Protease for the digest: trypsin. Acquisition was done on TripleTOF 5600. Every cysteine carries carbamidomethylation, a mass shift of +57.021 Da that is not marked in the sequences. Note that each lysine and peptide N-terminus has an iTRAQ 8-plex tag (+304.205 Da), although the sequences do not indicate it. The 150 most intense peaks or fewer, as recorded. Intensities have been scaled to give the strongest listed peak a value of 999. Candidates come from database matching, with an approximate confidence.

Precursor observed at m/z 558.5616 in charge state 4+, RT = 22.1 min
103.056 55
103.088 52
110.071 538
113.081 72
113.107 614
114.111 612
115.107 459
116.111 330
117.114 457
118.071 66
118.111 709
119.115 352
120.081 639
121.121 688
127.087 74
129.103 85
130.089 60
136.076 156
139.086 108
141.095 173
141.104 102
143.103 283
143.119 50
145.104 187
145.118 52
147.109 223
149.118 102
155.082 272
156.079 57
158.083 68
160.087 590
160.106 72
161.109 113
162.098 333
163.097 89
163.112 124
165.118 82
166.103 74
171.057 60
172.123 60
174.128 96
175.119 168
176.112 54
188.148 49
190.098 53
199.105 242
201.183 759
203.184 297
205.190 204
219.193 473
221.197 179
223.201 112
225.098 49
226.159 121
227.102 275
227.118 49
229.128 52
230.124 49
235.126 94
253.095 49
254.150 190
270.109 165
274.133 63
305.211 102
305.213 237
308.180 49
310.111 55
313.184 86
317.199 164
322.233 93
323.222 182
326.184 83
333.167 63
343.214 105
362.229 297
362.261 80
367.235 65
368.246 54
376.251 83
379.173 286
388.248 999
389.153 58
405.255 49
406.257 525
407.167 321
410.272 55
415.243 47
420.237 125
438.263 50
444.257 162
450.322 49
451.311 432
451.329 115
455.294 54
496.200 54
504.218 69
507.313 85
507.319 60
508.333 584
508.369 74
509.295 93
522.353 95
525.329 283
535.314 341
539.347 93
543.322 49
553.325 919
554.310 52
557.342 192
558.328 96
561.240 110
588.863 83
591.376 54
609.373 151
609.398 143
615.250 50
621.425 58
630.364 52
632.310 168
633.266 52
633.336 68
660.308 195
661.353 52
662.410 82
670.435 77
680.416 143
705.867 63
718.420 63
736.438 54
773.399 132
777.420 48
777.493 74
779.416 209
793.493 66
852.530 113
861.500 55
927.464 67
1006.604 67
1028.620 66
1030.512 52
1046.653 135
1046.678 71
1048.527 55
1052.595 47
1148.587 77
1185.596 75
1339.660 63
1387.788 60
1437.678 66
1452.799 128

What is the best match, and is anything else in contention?
TFPEPGDHPGVLATGK, probability 99%

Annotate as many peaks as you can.
mz,ion
110.07,imm. H
113.11,tag reporter
114.11,tag reporter
115.11,tag reporter
116.11,tag reporter
117.11,tag reporter
118.11,tag reporter
119.12,tag reporter
121.12,tag reporter
226.16,y1++
254.15,internal-PGV
305.21,cleaved tag
310.11,internal-GDH
388.25,y5-H2O++
406.26,b1+
407.17,internal-PGDH
451.31,y1+
496.20,internal-PEPGD
504.22,internal-PGDHP
508.33,y2+
525.33,a2+
535.31,b2-H2O+
553.33,b2+
554.31,prec-NH3++++
561.24,internal-PGDHPG
591.38,y3-H2O+
609.40,y3+
662.41,y4-H2O+
680.42,y4+
779.42,b4+
793.49,y5+
1028.62,y8-H2O+
1030.51,b7-H2O+
1046.65,y8+
1048.53,b7+
1185.60,b8+
1339.66,b10+
1452.80,y12+